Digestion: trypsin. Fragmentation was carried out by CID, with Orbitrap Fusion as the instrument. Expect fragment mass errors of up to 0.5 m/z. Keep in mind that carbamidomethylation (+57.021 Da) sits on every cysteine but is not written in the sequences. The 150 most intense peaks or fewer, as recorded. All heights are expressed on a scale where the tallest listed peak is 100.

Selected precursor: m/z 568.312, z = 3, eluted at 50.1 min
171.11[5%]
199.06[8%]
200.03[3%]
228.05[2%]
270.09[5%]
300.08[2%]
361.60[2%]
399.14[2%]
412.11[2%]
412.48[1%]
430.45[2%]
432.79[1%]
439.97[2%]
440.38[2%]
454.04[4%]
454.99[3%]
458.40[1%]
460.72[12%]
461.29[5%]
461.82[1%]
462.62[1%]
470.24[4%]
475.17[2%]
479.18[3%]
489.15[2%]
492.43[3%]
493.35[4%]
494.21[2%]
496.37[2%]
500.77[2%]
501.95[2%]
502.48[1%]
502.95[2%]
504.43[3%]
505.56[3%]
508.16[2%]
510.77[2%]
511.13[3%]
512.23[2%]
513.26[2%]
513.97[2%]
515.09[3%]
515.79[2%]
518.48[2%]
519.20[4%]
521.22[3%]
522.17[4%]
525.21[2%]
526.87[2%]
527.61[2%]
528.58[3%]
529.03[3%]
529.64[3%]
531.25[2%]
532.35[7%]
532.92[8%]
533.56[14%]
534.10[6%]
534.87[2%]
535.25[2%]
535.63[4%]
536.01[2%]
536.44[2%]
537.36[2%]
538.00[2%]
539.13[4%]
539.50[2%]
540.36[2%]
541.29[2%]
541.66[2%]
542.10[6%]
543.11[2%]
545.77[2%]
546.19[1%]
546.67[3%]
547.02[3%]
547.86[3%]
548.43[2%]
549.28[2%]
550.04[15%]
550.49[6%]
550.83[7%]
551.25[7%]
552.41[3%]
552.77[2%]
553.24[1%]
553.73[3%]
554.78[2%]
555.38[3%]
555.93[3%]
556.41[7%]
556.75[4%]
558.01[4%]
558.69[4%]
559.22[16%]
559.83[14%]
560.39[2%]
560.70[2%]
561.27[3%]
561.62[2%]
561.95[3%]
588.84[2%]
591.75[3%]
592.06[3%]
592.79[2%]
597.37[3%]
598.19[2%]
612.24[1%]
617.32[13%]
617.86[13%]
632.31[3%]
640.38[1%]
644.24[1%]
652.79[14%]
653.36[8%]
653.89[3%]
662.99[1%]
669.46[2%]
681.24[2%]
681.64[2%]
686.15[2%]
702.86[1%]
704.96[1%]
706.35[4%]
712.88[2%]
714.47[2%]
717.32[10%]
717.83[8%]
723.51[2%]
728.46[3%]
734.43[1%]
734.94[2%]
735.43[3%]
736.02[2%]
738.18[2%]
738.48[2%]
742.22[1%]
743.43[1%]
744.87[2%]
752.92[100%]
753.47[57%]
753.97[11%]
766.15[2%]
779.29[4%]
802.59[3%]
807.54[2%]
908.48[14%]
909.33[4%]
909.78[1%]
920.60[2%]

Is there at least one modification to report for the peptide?
No reportable modification.

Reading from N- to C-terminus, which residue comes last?
Arginine, i.e. R.

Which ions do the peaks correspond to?
752.92 [y14++]; 652.79 [y12++]; 617.32 [y11++]; 460.72 [b10-H2O++]; 717.32 [y13++]; 199.06 [b2]; 270.09 [b3]; 470.24 [b5]; 399.14 [b4]

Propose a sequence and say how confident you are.
VVAEAGINAIREGFTR
How sure: 0.99
Other contenders: none in contention

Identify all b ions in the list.
b2, b3, b4 and b5.

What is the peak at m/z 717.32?
Ion: y13++. m/z: 717.32. Corresponds to the last 13 residues (EAGINAIREGFTR), charge 2+.

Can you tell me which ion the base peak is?
The peak at m/z 752.92 is the ion y14++, which here means the last 14 residues (AEAGINAIREGFTR), charge 2+.